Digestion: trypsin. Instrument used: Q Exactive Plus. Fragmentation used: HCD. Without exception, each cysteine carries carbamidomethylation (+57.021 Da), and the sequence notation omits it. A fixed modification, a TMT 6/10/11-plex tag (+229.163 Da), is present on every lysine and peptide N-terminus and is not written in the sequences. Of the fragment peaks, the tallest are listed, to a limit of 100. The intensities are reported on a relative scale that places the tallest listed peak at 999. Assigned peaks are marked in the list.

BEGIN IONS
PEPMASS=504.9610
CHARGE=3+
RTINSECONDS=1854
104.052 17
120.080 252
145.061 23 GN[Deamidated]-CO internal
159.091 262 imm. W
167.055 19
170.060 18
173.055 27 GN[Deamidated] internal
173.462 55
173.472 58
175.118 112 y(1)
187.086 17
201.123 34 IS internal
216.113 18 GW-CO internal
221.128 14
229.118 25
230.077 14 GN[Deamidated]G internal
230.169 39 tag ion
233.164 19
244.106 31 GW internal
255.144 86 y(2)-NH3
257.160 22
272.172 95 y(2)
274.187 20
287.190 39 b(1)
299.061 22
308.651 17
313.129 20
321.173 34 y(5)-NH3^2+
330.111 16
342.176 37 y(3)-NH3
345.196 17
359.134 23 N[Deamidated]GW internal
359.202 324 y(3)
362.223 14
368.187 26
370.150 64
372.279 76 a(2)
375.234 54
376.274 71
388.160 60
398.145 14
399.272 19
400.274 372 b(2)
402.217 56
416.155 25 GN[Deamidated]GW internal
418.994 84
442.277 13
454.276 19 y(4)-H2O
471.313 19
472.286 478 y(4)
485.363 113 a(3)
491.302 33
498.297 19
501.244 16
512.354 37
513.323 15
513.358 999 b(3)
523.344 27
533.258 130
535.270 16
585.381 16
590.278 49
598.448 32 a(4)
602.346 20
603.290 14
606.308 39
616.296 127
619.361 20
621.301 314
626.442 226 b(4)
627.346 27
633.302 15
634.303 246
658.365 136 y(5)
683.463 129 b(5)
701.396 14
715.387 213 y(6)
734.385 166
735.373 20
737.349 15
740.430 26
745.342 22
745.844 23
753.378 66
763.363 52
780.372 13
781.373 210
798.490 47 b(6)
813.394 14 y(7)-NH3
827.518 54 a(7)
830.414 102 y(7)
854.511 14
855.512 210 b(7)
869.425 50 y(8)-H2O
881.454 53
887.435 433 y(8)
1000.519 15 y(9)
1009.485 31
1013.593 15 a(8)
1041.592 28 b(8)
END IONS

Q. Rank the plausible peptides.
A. GLLIGN[Deamidated]GWISPR, probability 0.99

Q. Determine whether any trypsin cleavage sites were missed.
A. No site was missed.

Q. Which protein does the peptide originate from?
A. Carboxypeptidase (CTHT_0063260, G0SEC5, Chaetomium thermophilum), residues 218 to 229.